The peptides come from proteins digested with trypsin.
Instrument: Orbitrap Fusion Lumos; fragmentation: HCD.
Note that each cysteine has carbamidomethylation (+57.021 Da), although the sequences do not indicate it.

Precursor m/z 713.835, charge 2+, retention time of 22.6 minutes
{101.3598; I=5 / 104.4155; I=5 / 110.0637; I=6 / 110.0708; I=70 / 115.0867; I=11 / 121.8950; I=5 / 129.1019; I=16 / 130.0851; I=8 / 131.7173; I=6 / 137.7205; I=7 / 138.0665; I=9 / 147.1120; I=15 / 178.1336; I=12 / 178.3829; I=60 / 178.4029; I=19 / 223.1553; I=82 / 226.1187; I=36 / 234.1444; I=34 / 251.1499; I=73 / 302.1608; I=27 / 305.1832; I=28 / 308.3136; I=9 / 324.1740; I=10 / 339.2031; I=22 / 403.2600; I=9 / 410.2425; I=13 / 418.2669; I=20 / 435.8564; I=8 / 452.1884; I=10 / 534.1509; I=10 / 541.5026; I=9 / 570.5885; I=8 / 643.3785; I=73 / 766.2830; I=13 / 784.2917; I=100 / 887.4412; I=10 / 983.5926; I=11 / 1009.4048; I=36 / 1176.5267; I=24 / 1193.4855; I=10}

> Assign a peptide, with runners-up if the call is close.
HLCEEDPQLASK
Confidence in the match: very strong

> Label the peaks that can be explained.
147.1120 -> y1 +K; 234.1444 -> y2 +S; 305.1832 -> y3 +A; 418.2669 -> y4 +L; 643.3785 -> y6 +PQ; 887.4412 -> y8 +ED; 1176.5267 -> y10 +CE; 251.1499 -> b2 +HL; 784.2917 -> b6; 1009.4048 -> b8 +PQ; 129.1019 -> y1-H2O; 130.0851 -> y1-NH3; 766.2830 -> b6-H2O; 223.1553 -> a2; 226.1187 -> internal PQ; 339.2031 -> internal PQL; 410.2425 -> internal PQLA; 534.1509 -> internal CEED; 110.0708 -> H immonium

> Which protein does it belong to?
Caspase recruitment domain-containing protein 18 (CARD18, P57730), residues 75 to 86.

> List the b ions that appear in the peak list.
b2, b6 and b8.

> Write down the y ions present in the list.
y1, y2, y3, y4, y6, y8 and y10.

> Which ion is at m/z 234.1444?
That's y2 at m/z 234.1444, in other words the last 2 residues (SK), charge 1+.